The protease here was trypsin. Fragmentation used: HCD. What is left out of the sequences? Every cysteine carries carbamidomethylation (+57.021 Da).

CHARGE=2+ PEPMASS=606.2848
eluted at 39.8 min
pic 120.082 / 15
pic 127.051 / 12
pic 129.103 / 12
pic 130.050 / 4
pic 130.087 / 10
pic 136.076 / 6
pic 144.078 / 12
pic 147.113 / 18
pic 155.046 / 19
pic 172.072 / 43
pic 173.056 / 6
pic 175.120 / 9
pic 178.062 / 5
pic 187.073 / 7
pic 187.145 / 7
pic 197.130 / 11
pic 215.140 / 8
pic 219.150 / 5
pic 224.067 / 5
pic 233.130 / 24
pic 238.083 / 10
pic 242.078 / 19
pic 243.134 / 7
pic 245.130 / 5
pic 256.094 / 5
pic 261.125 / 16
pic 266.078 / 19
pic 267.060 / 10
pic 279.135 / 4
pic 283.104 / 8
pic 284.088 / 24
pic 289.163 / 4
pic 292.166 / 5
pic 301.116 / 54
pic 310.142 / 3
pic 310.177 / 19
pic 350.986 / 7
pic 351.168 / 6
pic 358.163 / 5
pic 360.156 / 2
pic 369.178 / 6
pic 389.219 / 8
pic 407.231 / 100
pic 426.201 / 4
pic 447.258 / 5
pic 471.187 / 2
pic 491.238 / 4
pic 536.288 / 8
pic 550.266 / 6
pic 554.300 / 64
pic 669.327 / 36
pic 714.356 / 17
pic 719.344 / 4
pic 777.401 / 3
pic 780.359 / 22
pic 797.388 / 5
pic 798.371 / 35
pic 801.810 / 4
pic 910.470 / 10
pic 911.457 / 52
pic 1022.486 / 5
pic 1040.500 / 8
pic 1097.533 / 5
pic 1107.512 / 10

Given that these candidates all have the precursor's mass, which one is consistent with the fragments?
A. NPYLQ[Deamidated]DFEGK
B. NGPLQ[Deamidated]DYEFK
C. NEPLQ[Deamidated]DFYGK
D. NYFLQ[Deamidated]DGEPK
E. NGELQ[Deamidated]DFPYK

E, which is NGELQ[Deamidated]DFPYK.

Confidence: firm
Identified fragments: imm F = 120.082 | y1-H2O = 129.103 | y1-NH3 = 130.087 | imm Y = 136.076 | a2 = 144.078 | y1 = 147.113 | b2-NH3 = 155.046 | b2 = 172.072 | internal GE = 187.073 | internal EL-CO = 215.140 | internal PY-CO = 233.130 | internal EL = 243.134 | internal FP = 245.130 | internal PY = 261.125 | b3-H2O = 283.104 | b3-NH3 = 284.088 | y2-H2O = 292.166 | b3 = 301.116 | y2 = 310.177 | internal LQ[Deamidated]D = 358.163 | internal DFP = 360.156 | y3-H2O = 389.219 | y3 = 407.231 | y4-H2O = 536.288 | y4 = 554.300 | y5 = 669.327 | y6-H2O = 780.359 | y6 = 798.371 | y7 = 911.457 | y8-H2O = 1022.486 | y8 = 1040.500